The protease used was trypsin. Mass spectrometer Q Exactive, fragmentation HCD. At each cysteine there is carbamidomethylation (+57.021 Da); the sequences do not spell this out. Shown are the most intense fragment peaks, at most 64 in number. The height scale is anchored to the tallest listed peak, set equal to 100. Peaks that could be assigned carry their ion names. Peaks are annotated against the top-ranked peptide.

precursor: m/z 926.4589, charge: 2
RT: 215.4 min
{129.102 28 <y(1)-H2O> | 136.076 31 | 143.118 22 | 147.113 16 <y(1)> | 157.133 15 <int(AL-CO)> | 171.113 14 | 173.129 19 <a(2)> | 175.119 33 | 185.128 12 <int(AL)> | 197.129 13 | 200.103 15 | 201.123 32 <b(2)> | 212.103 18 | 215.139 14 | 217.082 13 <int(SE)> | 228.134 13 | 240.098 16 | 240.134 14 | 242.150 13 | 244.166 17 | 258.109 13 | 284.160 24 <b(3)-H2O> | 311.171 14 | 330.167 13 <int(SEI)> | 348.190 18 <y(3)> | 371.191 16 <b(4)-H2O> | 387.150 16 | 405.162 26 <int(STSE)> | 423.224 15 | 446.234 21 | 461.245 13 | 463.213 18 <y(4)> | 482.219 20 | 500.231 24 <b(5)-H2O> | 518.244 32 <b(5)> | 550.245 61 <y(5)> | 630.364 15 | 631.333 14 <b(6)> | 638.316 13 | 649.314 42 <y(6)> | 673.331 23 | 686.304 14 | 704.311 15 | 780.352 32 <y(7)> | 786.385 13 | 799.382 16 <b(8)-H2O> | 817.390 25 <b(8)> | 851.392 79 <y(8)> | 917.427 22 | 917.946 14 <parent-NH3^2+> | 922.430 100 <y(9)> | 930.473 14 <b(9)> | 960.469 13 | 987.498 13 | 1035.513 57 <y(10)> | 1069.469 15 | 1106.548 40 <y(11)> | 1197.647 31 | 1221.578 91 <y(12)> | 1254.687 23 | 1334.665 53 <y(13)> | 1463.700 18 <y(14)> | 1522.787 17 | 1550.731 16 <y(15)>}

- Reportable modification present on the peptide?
  Nope.

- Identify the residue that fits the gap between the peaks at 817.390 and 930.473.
  gap=113.083; residue=leucine or isoleucine (L/I); residue mass=113.084

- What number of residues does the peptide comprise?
  18 residues.

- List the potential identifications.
  ISTSEIDALAAMVSDSNK, secure, 99%